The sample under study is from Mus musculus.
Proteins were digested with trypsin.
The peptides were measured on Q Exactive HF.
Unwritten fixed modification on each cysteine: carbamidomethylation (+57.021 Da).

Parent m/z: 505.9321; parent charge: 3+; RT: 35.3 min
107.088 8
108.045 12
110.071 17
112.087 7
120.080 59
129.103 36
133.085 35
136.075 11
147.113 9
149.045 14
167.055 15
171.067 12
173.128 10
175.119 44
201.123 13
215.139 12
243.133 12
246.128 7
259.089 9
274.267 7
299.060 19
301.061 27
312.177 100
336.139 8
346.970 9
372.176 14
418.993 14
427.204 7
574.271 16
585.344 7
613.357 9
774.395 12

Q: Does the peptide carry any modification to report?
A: Modifications to report: none.

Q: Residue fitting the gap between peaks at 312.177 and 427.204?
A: Difference 115.027, in line with aspartate (D) (residue mass 115.027).

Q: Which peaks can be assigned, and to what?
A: {"H immonium": 110.071, "R-NH3 immonium": 112.087, "F immonium": 120.080, "internal SL-CO": 173.128, "y1": 175.119, "internal SL": 201.123, "internal LE-CO": 215.139, "internal LE": 243.133, "y2": 312.177, "internal LEE": 372.176, "y3": 427.204, "y4": 574.271, "b5": 613.357, "y6": 774.395}

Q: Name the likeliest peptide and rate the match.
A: KLEEIESLFDHR
Assignment confidence: 0.99

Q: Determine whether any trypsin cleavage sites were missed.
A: Count: 1. Location: after K1.

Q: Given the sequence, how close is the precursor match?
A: The deviation from the calculated m/z of 505.9316 is +1.0 ppm.

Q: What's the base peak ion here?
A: m/z 312.177 is labelled y2, which refers to the last 2 residues (HR), charge 1+.